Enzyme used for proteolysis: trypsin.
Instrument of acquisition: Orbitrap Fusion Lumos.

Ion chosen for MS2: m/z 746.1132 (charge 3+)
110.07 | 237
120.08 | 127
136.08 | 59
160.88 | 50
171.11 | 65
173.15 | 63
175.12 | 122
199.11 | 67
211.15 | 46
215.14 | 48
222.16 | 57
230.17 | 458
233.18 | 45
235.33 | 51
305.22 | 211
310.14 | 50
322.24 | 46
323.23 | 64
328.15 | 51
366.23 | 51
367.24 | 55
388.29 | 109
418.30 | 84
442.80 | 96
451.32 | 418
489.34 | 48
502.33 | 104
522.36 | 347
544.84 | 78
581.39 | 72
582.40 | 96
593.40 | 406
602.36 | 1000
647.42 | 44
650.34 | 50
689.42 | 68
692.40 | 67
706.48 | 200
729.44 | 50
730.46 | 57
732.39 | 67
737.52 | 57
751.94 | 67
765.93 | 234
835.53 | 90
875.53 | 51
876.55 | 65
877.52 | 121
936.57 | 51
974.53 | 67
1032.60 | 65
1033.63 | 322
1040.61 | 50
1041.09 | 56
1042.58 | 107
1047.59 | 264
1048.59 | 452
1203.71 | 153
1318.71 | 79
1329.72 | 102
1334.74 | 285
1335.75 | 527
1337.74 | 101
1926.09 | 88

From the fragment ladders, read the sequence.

The precursor m/z of 746.1132 at charge 3+ translates to a neutral mass of 2235.318 Da.

y-ion ladder, read starting at the C-terminus, from H2O plus a proton (19.018):
y1 451.32: +432.30 = K(+304.21)
y2 522.36: +71.04 = A
y3 593.40: +71.04 = A
y4 706.48: +113.08 = L/I
y5 835.53: +129.05 = E
y6 936.57: +101.04 = T
y7 1033.63: +97.06 = P
What remains between the final y ion and the whole peptide (MH+)? 1202.70 = a gap of unknown composition

b ladder, starting at 1.007 for a proton, read from the N-terminus:
b1 737.52: +736.51 = K(+304.21) with the terminal +304.21
b? 1203.71: +466.19 = a gap of unknown composition

What the steps support is (tmtpro)-K(tmtpro)[466.19]PTELAAK(tmtpro); they leave the rest open. Any L could be I.

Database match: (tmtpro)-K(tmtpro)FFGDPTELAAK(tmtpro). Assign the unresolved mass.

- FFGD: calculated 466.185, observed 466.19
Peptide mass: 2235.308 Da (calculated).

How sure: 99%
Peak identities: 602.36 [b5^2], 451.32 [y1], 593.40 [y3], 522.36 [y2], 1033.63 [y7], 1334.74 [y10-H2O], 765.93 [b8^2], 305.22 [tag ion], 706.48 [y4], 1203.71 [b5], 120.08 [immonium F], 442.80 [b2^2], 835.53 [y5], 544.84 [b4^2], 199.11 [int(PT)], 171.11 [int(PT-CO)], 737.52 [b1], 328.15 [int(PTE)], 936.57 [y6], 310.14 [int(PTE-H2O)]